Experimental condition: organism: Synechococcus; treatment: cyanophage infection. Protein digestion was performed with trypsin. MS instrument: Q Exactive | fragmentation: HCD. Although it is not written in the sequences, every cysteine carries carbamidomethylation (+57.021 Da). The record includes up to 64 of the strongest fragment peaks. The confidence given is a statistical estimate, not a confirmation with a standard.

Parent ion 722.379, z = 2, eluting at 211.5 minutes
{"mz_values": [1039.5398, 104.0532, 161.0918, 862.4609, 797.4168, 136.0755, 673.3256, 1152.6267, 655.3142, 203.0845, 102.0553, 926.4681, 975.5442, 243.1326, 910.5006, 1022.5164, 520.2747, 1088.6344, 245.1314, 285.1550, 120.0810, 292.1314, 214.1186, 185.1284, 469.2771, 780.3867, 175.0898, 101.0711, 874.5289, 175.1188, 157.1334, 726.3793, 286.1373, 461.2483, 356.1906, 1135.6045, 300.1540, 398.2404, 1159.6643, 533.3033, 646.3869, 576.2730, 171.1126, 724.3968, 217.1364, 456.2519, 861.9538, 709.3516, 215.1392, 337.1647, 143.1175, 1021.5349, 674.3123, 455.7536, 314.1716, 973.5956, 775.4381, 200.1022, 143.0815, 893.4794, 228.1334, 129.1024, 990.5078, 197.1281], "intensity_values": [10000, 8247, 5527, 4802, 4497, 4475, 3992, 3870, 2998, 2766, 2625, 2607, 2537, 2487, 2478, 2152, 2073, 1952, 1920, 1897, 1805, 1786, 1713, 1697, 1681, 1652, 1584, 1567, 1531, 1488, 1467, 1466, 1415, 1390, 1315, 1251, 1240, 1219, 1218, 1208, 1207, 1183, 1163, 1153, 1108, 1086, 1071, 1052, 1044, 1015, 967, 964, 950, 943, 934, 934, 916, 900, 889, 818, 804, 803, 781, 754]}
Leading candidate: LGELNAQALELMAA
Conf.: confident, 99%
Runners-up: none
Modifications: none; Chemical formula: C62H106N16O21S; Monoisotopic mass: 1442.7439 Da; Matched intensity: 43%; Bond coverage: 8 of 13; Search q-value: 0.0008; Peptide ends: one end was not made by the enzyme; Stretches of unproven order: L1-G2, L4-Q7
Peak identities: immonium Q = 101.07, immonium E = 102.06, immonium M = 104.05, y2-H2O+ = 143.08, a2+ = 143.12, y2+ = 161.09, b2+ = 171.11, y3+ = 292.13, b3+ = 300.15, internal ALE = 314.17, b7-NH3+ = 709.35, b7+ = 726.38, b8-NH3+ = 780.39, b8+ = 797.42, b9-NH3+ = 893.48, b9+ = 910.50, b10-H2O+ = 1021.53, b10-NH3+ = 1022.52, b10+ = 1039.54, b11-NH3+ = 1135.60, b11+ = 1152.63